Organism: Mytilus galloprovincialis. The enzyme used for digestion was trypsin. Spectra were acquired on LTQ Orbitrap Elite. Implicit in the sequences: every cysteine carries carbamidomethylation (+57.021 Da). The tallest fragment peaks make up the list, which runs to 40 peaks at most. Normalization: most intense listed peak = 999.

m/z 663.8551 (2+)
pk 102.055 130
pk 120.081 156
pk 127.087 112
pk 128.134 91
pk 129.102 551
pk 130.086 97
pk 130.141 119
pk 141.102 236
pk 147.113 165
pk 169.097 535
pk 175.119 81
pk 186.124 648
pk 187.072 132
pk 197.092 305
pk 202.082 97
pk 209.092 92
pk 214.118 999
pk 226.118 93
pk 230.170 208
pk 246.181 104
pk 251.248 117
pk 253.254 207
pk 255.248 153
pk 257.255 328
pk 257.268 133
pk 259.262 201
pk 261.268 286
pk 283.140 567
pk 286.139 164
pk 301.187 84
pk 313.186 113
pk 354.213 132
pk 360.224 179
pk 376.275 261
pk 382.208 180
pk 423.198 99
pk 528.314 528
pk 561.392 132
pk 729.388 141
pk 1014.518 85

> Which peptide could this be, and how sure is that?
* VNVGEVSNPANVK - 0.99

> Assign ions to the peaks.
214.12	b(2)
186.12	a(2)
283.14	internal-NPA
129.10	y(1)-H2O
528.31	y(5)
197.09	b(2)-NH3
382.21	internal-PANV
360.22	y(3)
147.11	y(1)
286.14	internal-VGE
729.39	y(7)
102.06	imm. E
313.19	b(3)
246.18	y(2)
130.09	y(1)-NH3
1014.52	y(10)